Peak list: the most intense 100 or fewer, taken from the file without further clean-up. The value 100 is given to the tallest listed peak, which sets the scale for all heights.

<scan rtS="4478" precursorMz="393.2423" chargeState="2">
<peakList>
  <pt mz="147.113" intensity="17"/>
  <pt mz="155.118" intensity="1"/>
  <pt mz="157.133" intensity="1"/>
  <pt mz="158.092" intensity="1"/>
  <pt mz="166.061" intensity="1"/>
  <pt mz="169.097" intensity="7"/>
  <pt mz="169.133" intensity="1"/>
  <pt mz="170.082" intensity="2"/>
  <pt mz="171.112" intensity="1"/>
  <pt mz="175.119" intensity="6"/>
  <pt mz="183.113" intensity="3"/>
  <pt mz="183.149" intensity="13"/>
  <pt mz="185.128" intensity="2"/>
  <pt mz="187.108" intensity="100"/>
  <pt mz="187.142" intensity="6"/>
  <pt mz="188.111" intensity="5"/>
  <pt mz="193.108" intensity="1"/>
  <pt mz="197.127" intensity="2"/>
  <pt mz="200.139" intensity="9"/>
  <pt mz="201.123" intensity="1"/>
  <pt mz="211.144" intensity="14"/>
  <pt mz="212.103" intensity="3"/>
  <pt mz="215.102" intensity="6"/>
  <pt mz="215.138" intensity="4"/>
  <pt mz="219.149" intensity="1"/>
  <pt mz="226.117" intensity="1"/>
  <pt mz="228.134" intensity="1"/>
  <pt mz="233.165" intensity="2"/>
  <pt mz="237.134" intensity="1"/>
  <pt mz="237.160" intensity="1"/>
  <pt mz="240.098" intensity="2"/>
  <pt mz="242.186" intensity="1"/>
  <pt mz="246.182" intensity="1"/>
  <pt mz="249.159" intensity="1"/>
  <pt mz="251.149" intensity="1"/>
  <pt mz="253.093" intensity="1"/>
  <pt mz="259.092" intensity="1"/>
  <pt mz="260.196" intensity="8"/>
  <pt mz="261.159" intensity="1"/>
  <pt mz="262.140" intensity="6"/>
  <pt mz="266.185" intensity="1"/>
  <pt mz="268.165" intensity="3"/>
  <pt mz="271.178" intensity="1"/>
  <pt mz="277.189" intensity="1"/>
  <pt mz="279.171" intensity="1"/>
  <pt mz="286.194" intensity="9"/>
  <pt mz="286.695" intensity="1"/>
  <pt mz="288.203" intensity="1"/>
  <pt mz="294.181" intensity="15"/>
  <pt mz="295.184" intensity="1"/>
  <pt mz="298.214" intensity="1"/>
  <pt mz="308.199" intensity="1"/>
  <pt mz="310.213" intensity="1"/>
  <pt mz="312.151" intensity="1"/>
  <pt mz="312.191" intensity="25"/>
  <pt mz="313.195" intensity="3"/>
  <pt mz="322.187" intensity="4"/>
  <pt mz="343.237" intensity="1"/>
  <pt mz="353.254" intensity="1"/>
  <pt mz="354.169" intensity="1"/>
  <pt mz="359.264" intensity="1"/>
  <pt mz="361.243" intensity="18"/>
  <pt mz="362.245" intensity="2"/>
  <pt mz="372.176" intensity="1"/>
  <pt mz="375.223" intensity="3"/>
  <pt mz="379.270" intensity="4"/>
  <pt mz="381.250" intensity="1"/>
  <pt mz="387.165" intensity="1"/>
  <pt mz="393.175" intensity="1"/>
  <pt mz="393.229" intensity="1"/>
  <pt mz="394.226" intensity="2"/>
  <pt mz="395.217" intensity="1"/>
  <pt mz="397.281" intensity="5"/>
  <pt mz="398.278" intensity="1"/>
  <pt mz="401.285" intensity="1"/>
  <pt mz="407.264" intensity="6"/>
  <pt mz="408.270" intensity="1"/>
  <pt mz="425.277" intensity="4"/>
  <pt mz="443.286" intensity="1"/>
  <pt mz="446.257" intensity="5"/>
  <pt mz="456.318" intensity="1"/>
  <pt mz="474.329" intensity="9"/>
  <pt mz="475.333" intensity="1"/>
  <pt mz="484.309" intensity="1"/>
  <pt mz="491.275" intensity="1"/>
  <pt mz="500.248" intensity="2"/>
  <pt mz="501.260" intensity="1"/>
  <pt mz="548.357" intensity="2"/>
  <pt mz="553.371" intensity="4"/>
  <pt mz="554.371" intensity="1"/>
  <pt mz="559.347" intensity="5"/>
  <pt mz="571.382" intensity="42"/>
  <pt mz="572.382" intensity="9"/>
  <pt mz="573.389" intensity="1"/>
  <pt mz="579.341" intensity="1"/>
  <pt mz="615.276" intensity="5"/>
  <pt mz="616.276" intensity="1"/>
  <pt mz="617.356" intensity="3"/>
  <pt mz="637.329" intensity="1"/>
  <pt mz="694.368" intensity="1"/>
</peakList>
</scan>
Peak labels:
mz,ion
147.113,y(1) +K
260.196,y(2) +I
361.243,y(3) +T
474.329,y(4) +L
571.382,y(5) +P
286.194,y(5)^2+
215.102,b(2) +DV
242.186,y(2)-H2O
343.237,y(3)-H2O
456.318,y(4)-H2O
553.371,y(5)-H2O
277.189,y(5)-H2O^2+
187.108,a(2)
169.133,VP-CO internal
183.149,PL-CO internal
187.142,LT-CO internal
197.127,VP internal
211.144,PL internal
215.138,LT internal
294.181,PLT-H2O internal
310.213,VPL internal
312.191,PLT internal
425.277,PLTI internal
188.111,a(2) 13C
286.695,y(5)^2+ 13C
295.184,PLT-H2O internal 13C
313.195,PLT internal 13C
362.245,y(3) 13C
475.333,y(4) 13C
554.371,y(5)-H2O 13C
572.382,y(5) 13C
573.389,y(5) 13C2
Peptide candidates:
  DVPLTIK [99%]
Theoretical neutral mass: 784.4695 Da
Error: +0.8 ppm
Cleavages seen: 5 of 6
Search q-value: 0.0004
Protein match: Lysosomal acid glucosylceramidase (GBA1, P04062)
Observed mass: 784.470 Da
Order not shown by the fragments: D1-V2

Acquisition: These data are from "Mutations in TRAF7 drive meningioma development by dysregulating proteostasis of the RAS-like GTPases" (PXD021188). Origin (species): Homo sapiens. The study asks how loss of the E3 ubiquitin ligase TRAF7, mutated in meningioma, rewires the proteome of primary meningeal cells. These shotgun proteome runs likely compare TRAF7 knockdown (shTRAF7) with GFP control knockdown (shGFP), in triplicate. The sample: material: primary meningeal cells; extract: tryptic digest, total proteome. The proteins had been digested by trypsin. These spectra were measured on Q Exactive HF.